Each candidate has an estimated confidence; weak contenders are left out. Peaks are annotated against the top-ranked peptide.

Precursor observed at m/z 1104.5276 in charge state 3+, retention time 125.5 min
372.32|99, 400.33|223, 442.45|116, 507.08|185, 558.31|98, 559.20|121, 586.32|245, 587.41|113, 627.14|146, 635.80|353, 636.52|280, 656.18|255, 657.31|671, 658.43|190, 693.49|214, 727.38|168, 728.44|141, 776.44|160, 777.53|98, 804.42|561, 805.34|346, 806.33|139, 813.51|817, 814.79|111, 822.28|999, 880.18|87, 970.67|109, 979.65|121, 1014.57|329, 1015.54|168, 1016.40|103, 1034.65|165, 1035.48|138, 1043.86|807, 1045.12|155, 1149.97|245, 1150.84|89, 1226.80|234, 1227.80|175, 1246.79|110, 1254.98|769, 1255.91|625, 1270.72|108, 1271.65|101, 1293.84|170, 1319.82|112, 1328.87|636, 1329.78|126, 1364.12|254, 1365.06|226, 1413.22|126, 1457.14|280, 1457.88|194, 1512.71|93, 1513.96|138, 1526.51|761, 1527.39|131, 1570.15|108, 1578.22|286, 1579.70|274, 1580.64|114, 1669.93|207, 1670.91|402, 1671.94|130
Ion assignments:
* 559.20 = y5
* 656.18 = y6
* 727.38 = y7
* 1270.72 = y11
* 635.80 = y11^2
* 693.49 = y12^2
* 822.28 = y14^2
* 1043.86 = y18^2
* 1254.98 = y22^2
* 1457.14 = y25^2
* 400.33 = b2
* 586.32 = b3
* 657.31 = b4
* 804.42 = b5
* 1014.57 = b7
* 1226.80 = b9
* 1669.93 = b13
* 1328.87 = b21^2
* 1034.65 = y18-18^2
* 372.32 = a2
* 558.31 = a3
* 776.44 = a5
* 587.41 = b3 iso1
* 658.43 = b4 iso1
* 805.34 = b5 iso1
* 1015.54 = b7 iso1
* 1227.80 = b9 iso1
* 1271.65 = y11 iso1
Likeliest peptide: [TMT6plex]-GLWAFPLPDEQADQEDEEERAPAPESR
How sure: 99%
Chemical formula: C141[13C]4H216N37[15N]O51
Monoisotopic mass: 3310.5581 Da
Precursor mass error: +0.9 ppm
Matched intensity: 54%
Cleavages seen: 12 of 26
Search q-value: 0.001
Protein: Ribonuclease TUDOR 1 (PAPYR_394, A0ABQ8UVL2)
Order not fixed by the main ion series: G1-L2, P6-L7, P8-D9, E10-D13, Q14-E15, E17-R20, A23-R27

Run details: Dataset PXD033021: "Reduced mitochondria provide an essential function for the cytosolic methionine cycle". Derived from Paratrimastix pyriformis. Proteins were digested with trypsin. Fragment spectra were generated by CID and measured on Orbitrap Fusion. Fragment tolerance: 0.5 m/z.